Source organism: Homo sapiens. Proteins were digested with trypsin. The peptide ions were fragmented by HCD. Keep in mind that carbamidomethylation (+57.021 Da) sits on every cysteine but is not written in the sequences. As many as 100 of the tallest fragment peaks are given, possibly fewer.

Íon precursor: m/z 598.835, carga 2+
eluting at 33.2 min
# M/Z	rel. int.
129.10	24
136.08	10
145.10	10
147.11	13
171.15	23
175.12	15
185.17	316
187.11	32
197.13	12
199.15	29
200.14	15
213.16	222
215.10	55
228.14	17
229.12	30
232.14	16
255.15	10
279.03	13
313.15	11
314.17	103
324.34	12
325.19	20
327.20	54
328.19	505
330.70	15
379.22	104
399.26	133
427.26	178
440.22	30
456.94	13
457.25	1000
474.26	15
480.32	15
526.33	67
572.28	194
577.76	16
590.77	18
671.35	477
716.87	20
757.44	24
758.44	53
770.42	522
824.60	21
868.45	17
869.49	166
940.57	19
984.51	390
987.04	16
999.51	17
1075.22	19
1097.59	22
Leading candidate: VLN(+0.98)VVVDPQGR (99%)
Modified residues: deamidation on N3
Molecular formula: C52H89N15O17
Matched intensity: 88%
Bonds covered: 9 of 10
From protein: Receptor-type tyrosine-protein phosphatase R (PTPRR, Q15256)
Location: 298-308
Species: Homo sapiens
Order not shown by the fragments: P8-Q9
Ions assigned:
175.12 y1
232.14 y2
457.25 y4
572.28 y5
671.35 y6
770.42 y7
869.49 y8
984.51 y9
1097.59 y10
213.16 b2
328.19 b3
427.26 b4
526.33 b5
440.22 y4-NH3
185.17 a2
399.26 a4
171.15 int. VV-CO
187.11 int. N(+0.98)V-CO
199.15 int. VV
215.10 int. N(+0.98)V
229.12 int. LN(+0.98)
314.17 int. N(+0.98)VV